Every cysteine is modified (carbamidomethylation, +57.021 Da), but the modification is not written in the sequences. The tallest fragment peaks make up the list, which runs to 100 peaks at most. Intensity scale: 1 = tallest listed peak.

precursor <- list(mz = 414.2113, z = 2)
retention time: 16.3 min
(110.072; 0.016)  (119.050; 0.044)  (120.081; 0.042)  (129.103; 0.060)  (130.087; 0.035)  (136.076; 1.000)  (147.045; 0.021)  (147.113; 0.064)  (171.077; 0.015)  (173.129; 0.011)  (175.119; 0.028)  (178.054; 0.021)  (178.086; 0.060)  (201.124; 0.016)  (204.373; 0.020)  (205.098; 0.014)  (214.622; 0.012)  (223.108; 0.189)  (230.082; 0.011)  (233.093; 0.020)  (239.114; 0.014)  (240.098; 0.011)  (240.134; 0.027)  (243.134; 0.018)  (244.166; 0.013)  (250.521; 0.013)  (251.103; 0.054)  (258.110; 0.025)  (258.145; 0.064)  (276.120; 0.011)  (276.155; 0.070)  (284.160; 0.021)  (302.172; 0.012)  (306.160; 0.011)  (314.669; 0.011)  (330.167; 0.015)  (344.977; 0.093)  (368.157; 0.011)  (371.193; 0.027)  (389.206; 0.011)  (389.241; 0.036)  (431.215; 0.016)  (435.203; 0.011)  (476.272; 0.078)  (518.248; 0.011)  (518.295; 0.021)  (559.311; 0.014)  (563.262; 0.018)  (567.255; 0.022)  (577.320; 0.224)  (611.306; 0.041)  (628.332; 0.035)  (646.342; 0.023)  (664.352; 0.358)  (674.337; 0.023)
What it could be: {"YSTSLEK": "99%"}
Molecular formula: C36H58N8O14
Error: +1.0 ppm
Cleavages seen: 6 of 6
Source protein: Spliceosome associated factor 3, U4/U6 recycling protein (SART3, Q15020)
Location: 794-800
Taxon: Homo sapiens
Measured neutral mass: 826.408 Da
Residues whose order the peaks leave open: none
Assignments: y1-H2O at 129.10 | y1-NH3 at 130.09 | immonium Y at 136.08 | y1 at 147.11 | internal SL-CO at 173.13 | internal SL at 201.12 | a2 at 223.11 | b2-H2O at 233.09 | internal LE at 243.13 | b2 at 251.10 | internal STS-H2O at 258.11 | y2-H2O at 258.15 | internal STS at 276.12 | y2 at 276.16 | internal TSL-H2O at 284.16 | internal TSL at 302.17 | internal SLE at 330.17 | internal STSL at 389.21 | y3 at 389.24 | internal TSLE at 431.22 | y4 at 476.27 | y5-H2O at 559.31 | y5 at 577.32 | y6-H2O at 646.34 | y6 at 664.35
Another precursor seems to contribute: THEAQIQEMR, 3+, precursor 414.87. Ions: y1 at 175.12 | b2 at 239.11 | y2 at 306.16 | b3 at 368.16 | y3 at 435.20 | y4 at 563.26 | b5 at 567.26

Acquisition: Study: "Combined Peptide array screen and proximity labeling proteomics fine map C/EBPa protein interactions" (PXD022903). Origin (species): Homo sapiens. Experimental condition: strain: NB4; material: cells; extract: neutravidin pulldown of biotinylated proteins; method: BioID, label-free DDA, Q Exactive HF-X. Peptides were produced with trypsin as the protease. Spectra were acquired by HCD fragmentation.